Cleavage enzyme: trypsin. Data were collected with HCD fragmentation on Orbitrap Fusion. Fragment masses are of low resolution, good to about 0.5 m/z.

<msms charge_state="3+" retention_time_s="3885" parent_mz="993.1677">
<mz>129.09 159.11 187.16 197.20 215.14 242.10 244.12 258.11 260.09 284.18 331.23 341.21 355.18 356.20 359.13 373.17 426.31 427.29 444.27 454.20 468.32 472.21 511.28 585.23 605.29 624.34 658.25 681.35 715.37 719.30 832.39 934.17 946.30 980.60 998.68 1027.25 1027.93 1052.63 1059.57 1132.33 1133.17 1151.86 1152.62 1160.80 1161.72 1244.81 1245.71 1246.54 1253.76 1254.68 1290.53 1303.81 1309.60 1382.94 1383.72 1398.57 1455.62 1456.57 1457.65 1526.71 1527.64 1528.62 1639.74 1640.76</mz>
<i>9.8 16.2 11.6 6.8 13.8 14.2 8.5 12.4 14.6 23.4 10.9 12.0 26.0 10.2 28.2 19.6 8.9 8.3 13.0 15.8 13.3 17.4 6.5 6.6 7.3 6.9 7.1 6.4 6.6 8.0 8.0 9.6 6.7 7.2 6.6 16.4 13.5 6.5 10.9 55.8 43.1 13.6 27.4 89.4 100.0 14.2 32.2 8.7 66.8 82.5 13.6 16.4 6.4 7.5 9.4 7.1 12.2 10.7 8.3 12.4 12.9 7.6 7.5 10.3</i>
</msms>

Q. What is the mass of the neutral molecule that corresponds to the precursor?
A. Subtract 1.00728 from the m/z and multiply the result by 3: 2976.481 Da.

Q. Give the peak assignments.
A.
- y1-H2O, 129.09
- W immonium, 159.11
- a2, 187.16
- b2-H2O, 197.20
- b2, 215.14
- b3-H2O, 284.18
- b4-H2O, 355.18
- b4, 373.17
- a5, 444.27
- b5-H2O, 454.20
- y4, 468.32
- b5, 472.21
- y16^3, 585.23
- y5, 605.29
- b6, 658.25
- b7, 715.37
- y6, 719.30
- y7, 832.39
- y17^2, 934.17
- b19^2, 980.60
- y18^2, 998.68
- y19^2, 1027.25
- y21^2 or y10, 1132.33
- y22^2, 1160.80
- y23-H2O^2, 1244.81
- y23^2, 1253.76
- y12, 1398.57
- y13, 1455.62
- y13 iso1, 1456.57
- y14, 1526.71
- y14 iso1, 1527.64
- y15, 1639.74

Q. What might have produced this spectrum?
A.
- ITSAVWGPLGENIIAGHENGELNHYSAK	99%

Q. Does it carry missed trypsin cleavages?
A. No.

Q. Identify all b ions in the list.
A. b2, b4, b5, b6, b7 and b19.

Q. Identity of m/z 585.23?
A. The m/z 585.23 peak is y16^3, meaning the last 16 residues (IIAGHENGELNHYSAK), charge 3+.

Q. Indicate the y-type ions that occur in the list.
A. y4, y5, y6, y7, y12, y13, y14, y15, y16, y17, y18, y19, y22 and y23.